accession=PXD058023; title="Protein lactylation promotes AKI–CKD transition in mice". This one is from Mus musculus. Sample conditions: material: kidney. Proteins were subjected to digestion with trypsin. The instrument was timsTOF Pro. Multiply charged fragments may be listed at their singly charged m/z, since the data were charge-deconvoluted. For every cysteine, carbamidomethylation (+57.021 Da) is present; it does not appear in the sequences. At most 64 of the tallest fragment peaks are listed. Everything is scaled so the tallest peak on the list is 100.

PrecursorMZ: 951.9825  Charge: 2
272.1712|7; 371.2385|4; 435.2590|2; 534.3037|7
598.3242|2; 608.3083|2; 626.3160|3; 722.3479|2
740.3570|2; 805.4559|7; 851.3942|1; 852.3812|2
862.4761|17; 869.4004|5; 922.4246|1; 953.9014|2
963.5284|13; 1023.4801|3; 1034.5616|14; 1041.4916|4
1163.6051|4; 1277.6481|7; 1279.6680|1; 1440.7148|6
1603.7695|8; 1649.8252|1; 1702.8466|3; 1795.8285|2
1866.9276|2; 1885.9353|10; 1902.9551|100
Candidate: ISVYYNEATGGK(hib)YVPR - 0.90
Calculated monoisotopic mass: 1901.9523 Da
Error: -1.0 ppm
Explained intensity: 92%
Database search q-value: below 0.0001
Observed mass: 1901.950 Da
Annotated peaks:
y2	272.1712
y3	371.2385
y4	534.3037
a5	598.3242
b5-H2O	608.3083
b5	626.3160
b6-H2O	722.3479
b6	740.3570
y6	805.4559
b7-H2O	851.3942
b7-NH3	852.3812
y7	862.4761
b7	869.4004
b8-H2O	922.4246
y8	963.5284
b9-H2O	1023.4801
y9	1034.5616
b9	1041.4916
y10	1163.6051
y11	1277.6481
y12	1440.7148
y13	1603.7695
y14	1702.8466
precursor	1902.9551